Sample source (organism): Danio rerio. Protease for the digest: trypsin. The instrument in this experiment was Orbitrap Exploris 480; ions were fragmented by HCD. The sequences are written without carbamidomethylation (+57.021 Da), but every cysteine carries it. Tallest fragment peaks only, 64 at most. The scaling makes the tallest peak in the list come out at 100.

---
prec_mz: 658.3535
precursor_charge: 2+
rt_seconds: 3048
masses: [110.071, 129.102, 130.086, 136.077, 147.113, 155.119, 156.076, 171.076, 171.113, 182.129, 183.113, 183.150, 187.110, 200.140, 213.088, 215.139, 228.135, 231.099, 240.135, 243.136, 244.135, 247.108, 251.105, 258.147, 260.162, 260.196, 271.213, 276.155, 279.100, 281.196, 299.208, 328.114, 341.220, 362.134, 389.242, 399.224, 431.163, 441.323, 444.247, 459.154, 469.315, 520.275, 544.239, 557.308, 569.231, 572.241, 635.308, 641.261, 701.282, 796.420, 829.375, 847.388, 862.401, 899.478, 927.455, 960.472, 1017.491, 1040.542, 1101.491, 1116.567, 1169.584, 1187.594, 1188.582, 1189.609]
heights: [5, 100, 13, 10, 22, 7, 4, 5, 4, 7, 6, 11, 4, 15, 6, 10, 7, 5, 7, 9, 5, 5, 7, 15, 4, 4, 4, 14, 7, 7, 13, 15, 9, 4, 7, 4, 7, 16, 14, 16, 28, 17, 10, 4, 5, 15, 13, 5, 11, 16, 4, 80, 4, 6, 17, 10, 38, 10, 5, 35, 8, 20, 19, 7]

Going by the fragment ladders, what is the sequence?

Precursor m/z 658.3535 at 2+ works out to 1314.692 Da neutral mass.

y ladder as read from the C-terminus, with water plus a proton (19.018) as the base:
y1 147.113: +128.095 = K
y2 276.155: +129.042 = E
y3 389.242: +113.087 = L/I
y4 520.275: +131.033 = M
y5 635.308: +115.033 = D
y7 847.388: +212.080 = perhaps D + P (order unknown)
y8 960.472: +113.084 = L/I
y9 1017.491: +57.019 = G
y10 1116.567: +99.076 = V
y11 1187.594: +71.027 = A
Whole peptide (MH+) minus the last y ion: 128.11 = K

b series (read from the N-terminus; start 1.007, a proton):
b2 200.140: +199.133 = perhaps A + K (order unknown)
b3 299.208: +99.068 = V
b5 469.315: +170.107 = perhaps A + V, or G + L/I (order unknown)
b? 796.420: +327.105 = a gap, not read here
b? 927.455: +131.035 = M
b? 1040.542: +113.087 = L/I
b? 1169.584: +129.042 = E
Difference between MH+ less water and the last b ion: 128.11 = K

Reading, N- to C-terminus: KAVGL[212.080 Da]DMLEK (unresolved stretches are given as masses). Leu and Ile weigh the same, so both are written L.

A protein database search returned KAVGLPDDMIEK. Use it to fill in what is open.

Gap 212.080 -> PD (212.080)
Peptide mass: 1314.685 Da (calculated).

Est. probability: 0.99
Fragment matches:
y1-H2O 129.102
y7 847.388
y9 1017.491
y10 1116.567
b5 469.315
y1 147.113
y11 1187.594
y4 520.275
b9 927.455
b8 796.420
PDDM internal 459.154
b2 200.140
PDD internal 328.114
y2-H2O 258.147
PDDMI internal 572.241
y2 276.155
y5 635.308
y1-NH3 130.086
b3 299.208
PDDMIE internal 701.282
y8 960.472
IE-CO internal 215.139
b10 1040.542
AVGL internal 341.220
IE internal 243.136
b11 1169.584
b2-H2O 182.129
AVG internal 228.135
y3 389.242
b3-H2O 281.196
b2-NH3 183.113
PD internal 213.088
AV internal 171.113
y7-H2O 829.375
a3 271.213